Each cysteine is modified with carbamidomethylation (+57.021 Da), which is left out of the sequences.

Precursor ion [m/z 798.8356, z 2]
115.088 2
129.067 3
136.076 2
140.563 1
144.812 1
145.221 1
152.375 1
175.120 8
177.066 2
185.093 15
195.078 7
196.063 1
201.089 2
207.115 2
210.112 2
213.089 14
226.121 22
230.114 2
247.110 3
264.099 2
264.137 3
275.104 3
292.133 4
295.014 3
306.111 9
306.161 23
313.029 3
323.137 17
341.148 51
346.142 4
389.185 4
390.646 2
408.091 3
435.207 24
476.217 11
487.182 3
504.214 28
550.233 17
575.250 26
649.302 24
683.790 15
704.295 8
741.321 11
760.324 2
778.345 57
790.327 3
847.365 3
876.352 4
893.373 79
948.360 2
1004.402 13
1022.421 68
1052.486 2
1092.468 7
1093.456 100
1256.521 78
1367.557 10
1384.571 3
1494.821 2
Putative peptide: DPQYAEN[Deamidated]EVDEMR 0.99
Calculated mass: 1595.6410 Da | Precursor error: +9.8 ppm | Matched intensity: 92% | Bond coverage: 12 of 12 | Source protein: Cytoplasmic dynein 2 light intermediate chain 1 (DYNC2LI1, Q8TCX1) | Protein positions: 314-326 | Organism: Homo sapiens | Neutral mass: 1595.657 Da
Peak identities: y9 = 1093.456, y7 = 893.373, y10 = 1256.521, y8 = 1022.421, y6 = 778.345, b3 = 341.148, b4 = 504.214, b5 = 575.250, y3 = 435.207, y5 = 649.302, y2 = 306.161, int. PQ = 226.121, b3-H2O = 323.137, y4 = 550.233, a2 = 185.093, y11-H2O(2+) = 683.790, b2 = 213.089, y8-H2O = 1004.402, y12(2+) = 741.321, a4 = 476.217, y11-NH3 = 1367.557, y1 = 175.120, b6 = 704.295, b2-H2O = 195.078, int. PQY = 389.185, int. QY = 292.133, y7-NH3 = 876.352, int. QY-CO = 264.137, y11 = 1384.571, b4-NH3 = 487.182, parent-NH3(2+) = 790.327, b8 = 948.360, imm. Y = 136.076, int. AE = 201.089

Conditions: Species: Homo sapiens. The proteins underwent trypsin digestion. Which fragmentation method? HCD.